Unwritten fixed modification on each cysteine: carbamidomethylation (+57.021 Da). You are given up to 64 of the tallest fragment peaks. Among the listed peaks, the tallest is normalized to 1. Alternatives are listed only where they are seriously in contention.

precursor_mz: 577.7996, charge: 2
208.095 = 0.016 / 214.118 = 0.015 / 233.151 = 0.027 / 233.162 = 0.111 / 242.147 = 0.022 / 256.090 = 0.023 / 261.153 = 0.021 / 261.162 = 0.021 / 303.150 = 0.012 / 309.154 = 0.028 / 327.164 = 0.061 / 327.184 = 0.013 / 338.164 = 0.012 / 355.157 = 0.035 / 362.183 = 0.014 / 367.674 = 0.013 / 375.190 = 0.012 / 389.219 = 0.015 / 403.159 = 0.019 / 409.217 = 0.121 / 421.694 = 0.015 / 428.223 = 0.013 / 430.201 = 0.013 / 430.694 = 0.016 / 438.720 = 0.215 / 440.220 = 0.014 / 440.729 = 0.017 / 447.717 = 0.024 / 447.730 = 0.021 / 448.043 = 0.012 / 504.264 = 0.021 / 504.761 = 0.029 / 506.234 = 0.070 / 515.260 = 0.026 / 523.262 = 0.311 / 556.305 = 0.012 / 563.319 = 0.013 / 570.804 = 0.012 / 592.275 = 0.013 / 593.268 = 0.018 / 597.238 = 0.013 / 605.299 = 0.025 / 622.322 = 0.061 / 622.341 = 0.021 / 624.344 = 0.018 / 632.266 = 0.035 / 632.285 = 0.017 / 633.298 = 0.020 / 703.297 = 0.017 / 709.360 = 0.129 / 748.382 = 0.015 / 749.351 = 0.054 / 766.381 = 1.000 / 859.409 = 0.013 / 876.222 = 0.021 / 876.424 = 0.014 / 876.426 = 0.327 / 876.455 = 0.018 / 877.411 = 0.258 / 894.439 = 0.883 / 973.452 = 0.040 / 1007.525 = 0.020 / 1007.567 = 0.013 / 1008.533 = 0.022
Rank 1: FIQGSVNYAR (very strong)
Chemical formula: C52H79N15O15 | Intensity explained: 83% | Backbone bonds with an ion: 7 of 9 | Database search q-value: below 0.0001 | From protein: TonB-dependent outer membrane receptor ChvT (chvT, A0A0H3CCA6) | Observed mass: 1153.585 Da | Specificity: one end was not made by the enzyme | Stretches of unproven order: Y8-R10
Fragment assignments:
- int VN, 214.118
- a(2), 233.162
- int IQ, 242.147
- b(2), 261.162
- y(5)-NH3²⁺, 303.150
- b(3), 389.219
- y(3), 409.217
- b(4)-H2O, 428.223
- y(8)-H2O²⁺, 438.720
- y(8)²⁺, 447.730
- y(9)²⁺, 504.264
- y(4)-NH3, 506.234
- b(5)-H2O, 515.260
- y(4), 523.262
- y(5)-NH3, 605.299
- y(5), 622.322
- y(6), 709.360
- y(7)-H2O, 748.382
- y(7)-NH3, 749.351
- y(7), 766.381
- y(8)-H2O, 876.426
- y(8)-NH3, 877.411
- y(8), 894.439
- y(9), 1007.525
- y(9) 13C, 1008.533

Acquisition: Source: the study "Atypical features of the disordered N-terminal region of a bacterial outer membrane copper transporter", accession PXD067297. The sample is from Caulobacter vibrioides NA1000. Conditions of this sample: strain: NA1000; medium: PYE. Protein digestion was performed with trypsin. The data come from timsTOF Pro.